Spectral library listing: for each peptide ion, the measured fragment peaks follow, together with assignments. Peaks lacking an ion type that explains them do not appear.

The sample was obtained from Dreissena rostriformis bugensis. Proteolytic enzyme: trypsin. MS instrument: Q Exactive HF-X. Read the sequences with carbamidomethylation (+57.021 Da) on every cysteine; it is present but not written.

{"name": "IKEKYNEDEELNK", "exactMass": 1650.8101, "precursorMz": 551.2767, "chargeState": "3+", "mz_values": [102.055, 129.102, 130.086, 136.076, 147.113, 242.186, 244.129, 261.155, 503.280, 696.815, 761.362, 769.868, 990.440, 1153.498, 1278.586], "intensity_values": [9, 100, 12, 13, 20, 4, 5, 9, 3, 6, 4, 8, 4, 7, 4], "assignment": ["E immonium", "y1-H2O+", "y1-NH3+", "Y immonium", "y1+", "b2+", "y2-NH3+", "y2+", "y4+", "y11-H2O++", "y12-NH3++", "y12++", "y8+", "y9+", "b10+"]}
Estimated confidence: firm

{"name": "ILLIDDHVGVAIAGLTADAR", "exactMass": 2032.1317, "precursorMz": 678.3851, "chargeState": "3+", "mz_values": [110.072, 175.119, 199.181, 227.176, 246.156, 340.260, 361.183, 368.118, 432.219, 533.266, 646.353, 703.372, 774.413, 887.496, 903.985, 919.516, 958.540, 976.552, 1057.608, 1075.612, 1114.623, 1146.656, 1213.692], "intensity_values": [11, 25, 100, 74, 90, 18, 8, 9, 15, 36, 15, 92, 69, 16, 15, 9, 24, 12, 9, 15, 52, 38, 12], "assignment": ["H immonium", "y1+", "a2+", "b2+", "y2+", "b3+", "y3+", "DDH internal", "y4+", "y5+", "y6+", "y7+", "y8+", "y9+", "y18++", "b8+", "y10+", "b9+", "y11+", "b10+", "y12+", "b11+", "y13+"]}
Estimated confidence: firm